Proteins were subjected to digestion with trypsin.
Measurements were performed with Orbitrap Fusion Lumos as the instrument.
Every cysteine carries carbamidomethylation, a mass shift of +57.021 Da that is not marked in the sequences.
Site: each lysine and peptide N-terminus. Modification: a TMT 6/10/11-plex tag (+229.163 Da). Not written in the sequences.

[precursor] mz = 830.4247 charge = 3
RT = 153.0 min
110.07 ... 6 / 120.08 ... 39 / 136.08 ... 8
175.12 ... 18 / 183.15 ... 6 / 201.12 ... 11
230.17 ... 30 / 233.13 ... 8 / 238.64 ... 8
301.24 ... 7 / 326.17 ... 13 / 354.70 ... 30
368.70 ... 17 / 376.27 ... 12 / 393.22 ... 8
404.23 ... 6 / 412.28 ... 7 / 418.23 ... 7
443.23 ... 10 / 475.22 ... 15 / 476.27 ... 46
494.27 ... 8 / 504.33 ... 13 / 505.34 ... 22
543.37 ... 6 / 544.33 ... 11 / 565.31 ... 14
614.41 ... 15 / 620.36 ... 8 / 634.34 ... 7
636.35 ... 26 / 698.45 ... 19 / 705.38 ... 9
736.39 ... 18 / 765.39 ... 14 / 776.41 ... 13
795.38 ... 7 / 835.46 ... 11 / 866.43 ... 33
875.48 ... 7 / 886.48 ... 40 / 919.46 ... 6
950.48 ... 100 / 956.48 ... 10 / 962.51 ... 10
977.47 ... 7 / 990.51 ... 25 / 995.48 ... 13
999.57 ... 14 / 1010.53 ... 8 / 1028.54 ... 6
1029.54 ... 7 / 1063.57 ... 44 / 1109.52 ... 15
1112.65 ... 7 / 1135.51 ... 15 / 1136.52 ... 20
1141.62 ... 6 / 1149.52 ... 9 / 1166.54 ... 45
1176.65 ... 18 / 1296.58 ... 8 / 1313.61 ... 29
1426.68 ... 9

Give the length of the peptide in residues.
Number of residues: 20.

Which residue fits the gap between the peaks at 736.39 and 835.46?
Gap: 99.07 | Match: valine (V) | Residue mass: 99.07

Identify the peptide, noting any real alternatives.
VM[+15.9949]PYVDILFGNETEAATFAR
Posterior probability: 99%
Lower-ranked matches: none

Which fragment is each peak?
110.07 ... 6 [?] / 120.08 ... 39 [Imm-F] / 136.08 ... 8 [Imm-Y]
175.12 ... 18 [y1] / 183.15 ... 6 [?] / 201.12 ... 11 [?]
230.17 ... 30 [whole tag] / 233.13 ... 8 [?] / 238.64 ... 8 [?]
301.24 ... 7 [a1] / 326.17 ... 13 [?] / 354.70 ... 30 [?]
368.70 ... 17 [?] / 376.27 ... 12 [?] / 393.22 ... 8 [y3]
404.23 ... 6 [?] / 412.28 ... 7 [b2-CH4SO] / 418.23 ... 7 [?]
443.23 ... 10 [?] / 475.22 ... 15 [PYVD internal] / 476.27 ... 46 [b2]
494.27 ... 8 [y4] / 504.33 ... 13 [?] / 505.34 ... 22 [?]
543.37 ... 6 [?] / 544.33 ... 11 [?] / 565.31 ... 14 [y5]
614.41 ... 15 [?] / 620.36 ... 8 [?] / 634.34 ... 7 [?]
636.35 ... 26 [y6] / 698.45 ... 19 [?] / 705.38 ... 9 [?]
736.39 ... 18 [b4] / 765.39 ... 14 [y7] / 776.41 ... 13 [?]
795.38 ... 7 [?] / 835.46 ... 11 [b5] / 866.43 ... 33 [y8]
875.48 ... 7 [?] / 886.48 ... 40 [b6-CH4SO] / 919.46 ... 6 [?]
950.48 ... 100 [b6] / 956.48 ... 10 [?] / 962.51 ... 10 [?]
977.47 ... 7 [y9-H2O] / 990.51 ... 25 [?] / 995.48 ... 13 [y9]
999.57 ... 14 [b7-CH4SO] / 1010.53 ... 8 [?] / 1028.54 ... 6 [?]
1029.54 ... 7 [?] / 1063.57 ... 44 [b7] / 1109.52 ... 15 [y10]
1112.65 ... 7 [b8-CH4SO] / 1135.51 ... 15 [?] / 1136.52 ... 20 [?]
1141.62 ... 6 [?] / 1149.52 ... 9 [y11-NH3] / 1166.54 ... 45 [y11]
1176.65 ... 18 [b8] / 1296.58 ... 8 [y12-NH3] / 1313.61 ... 29 [y12]
1426.68 ... 9 [y13]

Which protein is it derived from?
Adenosine kinase (ADK, A0ABI8A0C3), residues 259 to 278.

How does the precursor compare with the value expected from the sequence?
The theoretical m/z is 830.4243, which gives an error of +0.5 ppm.